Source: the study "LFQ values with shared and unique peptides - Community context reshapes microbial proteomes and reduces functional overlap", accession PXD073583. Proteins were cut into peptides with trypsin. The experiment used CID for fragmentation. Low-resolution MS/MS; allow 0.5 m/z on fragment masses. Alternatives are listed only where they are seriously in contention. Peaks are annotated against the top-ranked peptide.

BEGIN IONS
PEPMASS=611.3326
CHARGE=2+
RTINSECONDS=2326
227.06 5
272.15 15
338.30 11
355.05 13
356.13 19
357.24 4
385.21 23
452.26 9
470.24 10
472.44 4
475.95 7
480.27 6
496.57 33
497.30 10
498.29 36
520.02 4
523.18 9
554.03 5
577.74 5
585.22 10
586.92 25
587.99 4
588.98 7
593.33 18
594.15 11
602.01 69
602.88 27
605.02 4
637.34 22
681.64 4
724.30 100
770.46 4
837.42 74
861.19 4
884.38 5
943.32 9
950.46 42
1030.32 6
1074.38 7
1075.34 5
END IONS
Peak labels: y2 (338.30), y3 (452.26), y4 (523.18), y5 (637.34), y6 (724.30), y7 (837.42), y8 (950.46), y8²⁺ (475.95), b3 (272.15), b4 (385.21), b5 (498.29), b6 (585.22), b8 (770.46), b9 (884.38), b5-H2O (480.27), p-H2O²⁺ (602.01)
ID: TGIIISNANYR
Posterior probability: 99%
Backbone bonds with an ion: 7 of 10 | From protein: Cell wall-associated hydrolase, NlpC family (SAMN02745229_03525, A0A1M6DH98) | Position in protein: 409-419 | Species: Butyrivibrio fibrisolvens | Measured neutral mass: 1220.651 Da | Residues the ladder does not order: T1-I3, Y10-R11